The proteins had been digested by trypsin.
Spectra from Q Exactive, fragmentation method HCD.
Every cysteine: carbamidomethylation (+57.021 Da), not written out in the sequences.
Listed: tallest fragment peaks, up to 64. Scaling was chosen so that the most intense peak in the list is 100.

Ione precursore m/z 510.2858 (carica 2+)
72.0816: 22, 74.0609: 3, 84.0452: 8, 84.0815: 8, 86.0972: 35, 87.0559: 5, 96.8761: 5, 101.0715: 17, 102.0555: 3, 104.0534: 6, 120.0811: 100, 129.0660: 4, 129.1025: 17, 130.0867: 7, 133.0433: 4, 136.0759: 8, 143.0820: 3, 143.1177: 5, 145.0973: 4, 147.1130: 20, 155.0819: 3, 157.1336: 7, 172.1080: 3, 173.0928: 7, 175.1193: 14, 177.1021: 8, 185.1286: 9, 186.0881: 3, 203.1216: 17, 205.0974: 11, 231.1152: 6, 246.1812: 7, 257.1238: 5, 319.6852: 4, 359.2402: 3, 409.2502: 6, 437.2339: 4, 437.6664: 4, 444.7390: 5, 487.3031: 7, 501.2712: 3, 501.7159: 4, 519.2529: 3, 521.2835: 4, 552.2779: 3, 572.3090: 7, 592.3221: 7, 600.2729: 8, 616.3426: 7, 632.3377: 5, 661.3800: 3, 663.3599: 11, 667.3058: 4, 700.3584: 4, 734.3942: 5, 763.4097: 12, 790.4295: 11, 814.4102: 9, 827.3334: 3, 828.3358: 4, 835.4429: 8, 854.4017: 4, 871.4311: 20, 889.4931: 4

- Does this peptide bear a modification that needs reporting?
  No modifications to list.

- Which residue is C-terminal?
  Residue: arginine (R).

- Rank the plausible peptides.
  IATAAAAFQR (prob. 99%)

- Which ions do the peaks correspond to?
  m/z 175.1193: y1
m/z 521.2835: y4
m/z 592.3221: y5
m/z 663.3599: y6
m/z 734.3942: y7
m/z 835.4429: y8
m/z 185.1286: b2
m/z 444.7390: y9-H2O^2+
m/z 157.1336: a2
m/z 74.0609: Imm-T
m/z 84.0452: Imm-Q-NH3
m/z 86.0972: Imm-L/I
m/z 101.0715: Imm-Q
m/z 120.0811: Imm-F

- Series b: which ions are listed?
  b2.

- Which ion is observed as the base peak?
  The peak at m/z 120.0811 belongs to Imm-F, i.e. the immonium ion of phenylalanine.

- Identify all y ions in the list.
  y1, y4, y5, y6, y7 and y8.